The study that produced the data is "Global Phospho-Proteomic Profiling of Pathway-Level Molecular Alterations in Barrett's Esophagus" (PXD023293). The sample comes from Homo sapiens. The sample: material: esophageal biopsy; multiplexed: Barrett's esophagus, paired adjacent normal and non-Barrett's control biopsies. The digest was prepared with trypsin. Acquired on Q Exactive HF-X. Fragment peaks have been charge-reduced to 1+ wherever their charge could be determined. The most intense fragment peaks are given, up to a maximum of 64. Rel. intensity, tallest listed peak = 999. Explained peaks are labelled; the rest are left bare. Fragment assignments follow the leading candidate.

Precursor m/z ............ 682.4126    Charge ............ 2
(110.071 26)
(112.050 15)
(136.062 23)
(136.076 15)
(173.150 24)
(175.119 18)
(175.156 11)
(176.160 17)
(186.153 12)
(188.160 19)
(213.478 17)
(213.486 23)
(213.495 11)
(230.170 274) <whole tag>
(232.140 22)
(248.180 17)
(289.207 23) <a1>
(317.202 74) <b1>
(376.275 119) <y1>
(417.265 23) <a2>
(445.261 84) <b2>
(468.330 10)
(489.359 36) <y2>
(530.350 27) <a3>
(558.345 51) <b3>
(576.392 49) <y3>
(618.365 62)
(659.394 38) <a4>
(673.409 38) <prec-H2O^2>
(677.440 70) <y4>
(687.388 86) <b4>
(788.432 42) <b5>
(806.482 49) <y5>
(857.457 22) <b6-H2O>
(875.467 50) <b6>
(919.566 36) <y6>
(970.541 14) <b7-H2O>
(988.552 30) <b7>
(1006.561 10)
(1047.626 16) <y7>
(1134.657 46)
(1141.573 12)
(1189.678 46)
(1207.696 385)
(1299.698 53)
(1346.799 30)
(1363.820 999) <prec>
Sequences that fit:
* [+229.1629]-SQLETSLK[+229.1629] | 99%
Elemental formula: C54[13C]8H108N12[15N]2O19; Calculated mass: 1362.8124 Da; Precursor mass error: -1.3 ppm; Explained intensity: 71%; Cleavages seen: 7 of 7; Precursor neutral mass: 1362.811 Da; Stretches of unproven order: none